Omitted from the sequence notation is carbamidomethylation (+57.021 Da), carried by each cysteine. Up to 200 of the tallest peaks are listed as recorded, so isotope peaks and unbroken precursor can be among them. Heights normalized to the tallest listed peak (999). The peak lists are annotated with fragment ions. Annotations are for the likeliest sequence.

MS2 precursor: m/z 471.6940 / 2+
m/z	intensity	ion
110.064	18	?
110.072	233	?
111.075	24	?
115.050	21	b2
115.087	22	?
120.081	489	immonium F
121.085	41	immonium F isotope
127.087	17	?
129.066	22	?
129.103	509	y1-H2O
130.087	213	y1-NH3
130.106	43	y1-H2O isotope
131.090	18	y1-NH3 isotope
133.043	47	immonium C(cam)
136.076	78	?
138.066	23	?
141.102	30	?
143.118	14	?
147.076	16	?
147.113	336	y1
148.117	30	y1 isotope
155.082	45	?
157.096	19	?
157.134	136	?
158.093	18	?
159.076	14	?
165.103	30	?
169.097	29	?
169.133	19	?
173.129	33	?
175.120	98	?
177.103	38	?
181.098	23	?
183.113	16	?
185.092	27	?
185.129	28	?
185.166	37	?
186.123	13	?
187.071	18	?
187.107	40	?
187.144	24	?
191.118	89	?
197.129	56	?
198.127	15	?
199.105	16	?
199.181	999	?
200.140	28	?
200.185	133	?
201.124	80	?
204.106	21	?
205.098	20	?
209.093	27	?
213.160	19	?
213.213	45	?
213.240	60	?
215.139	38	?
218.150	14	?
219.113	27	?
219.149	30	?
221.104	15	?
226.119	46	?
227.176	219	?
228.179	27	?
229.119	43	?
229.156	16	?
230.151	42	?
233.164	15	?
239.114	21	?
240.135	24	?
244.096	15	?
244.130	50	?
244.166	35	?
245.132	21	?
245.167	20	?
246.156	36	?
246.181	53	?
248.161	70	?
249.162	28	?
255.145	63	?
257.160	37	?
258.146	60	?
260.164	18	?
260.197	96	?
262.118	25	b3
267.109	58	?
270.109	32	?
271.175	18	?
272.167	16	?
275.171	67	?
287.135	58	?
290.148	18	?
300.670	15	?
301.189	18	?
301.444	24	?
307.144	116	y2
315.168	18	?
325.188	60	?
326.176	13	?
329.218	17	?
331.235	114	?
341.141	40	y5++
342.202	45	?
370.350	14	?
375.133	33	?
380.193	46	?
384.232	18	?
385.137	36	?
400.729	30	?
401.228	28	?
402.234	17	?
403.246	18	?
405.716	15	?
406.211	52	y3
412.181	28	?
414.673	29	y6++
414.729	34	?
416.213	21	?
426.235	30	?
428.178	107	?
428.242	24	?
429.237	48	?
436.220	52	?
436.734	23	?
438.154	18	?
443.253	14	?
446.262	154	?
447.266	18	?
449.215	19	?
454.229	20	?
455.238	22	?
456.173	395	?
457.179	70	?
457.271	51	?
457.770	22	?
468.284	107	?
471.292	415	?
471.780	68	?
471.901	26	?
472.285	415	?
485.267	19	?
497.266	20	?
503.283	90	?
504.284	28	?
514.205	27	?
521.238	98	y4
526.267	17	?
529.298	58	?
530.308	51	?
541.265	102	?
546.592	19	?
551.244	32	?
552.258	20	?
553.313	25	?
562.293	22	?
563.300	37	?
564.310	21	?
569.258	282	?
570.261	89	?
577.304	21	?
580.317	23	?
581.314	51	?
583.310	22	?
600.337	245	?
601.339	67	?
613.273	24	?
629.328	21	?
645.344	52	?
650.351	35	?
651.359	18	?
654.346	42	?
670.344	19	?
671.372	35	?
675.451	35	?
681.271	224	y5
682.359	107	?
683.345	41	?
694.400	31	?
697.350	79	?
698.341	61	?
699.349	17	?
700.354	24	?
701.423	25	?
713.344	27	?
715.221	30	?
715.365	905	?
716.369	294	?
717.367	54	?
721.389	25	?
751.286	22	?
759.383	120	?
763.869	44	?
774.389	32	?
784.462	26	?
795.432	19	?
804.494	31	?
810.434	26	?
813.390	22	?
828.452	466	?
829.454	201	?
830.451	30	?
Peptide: GGFCDVCK - fairly high
PTMs: only the fixed ones | Formula: C38H59N11O13S2 | Monoisotopic mass: 941.3735 Da | Precursor error: -0.1 ppm | Matched intensity: 17% | Protein's organism: Danio rerio | Observed mass: 941.373 Da | Peptide ends: one end was not made by the enzyme | Stretches of unproven order: none

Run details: The sample was sourced from Danio rerio. Sample details: material: gastrointestinal tract. Digestion enzyme: trypsin. Acquisition details: instrument Q Exactive HF, fragmentation HCD.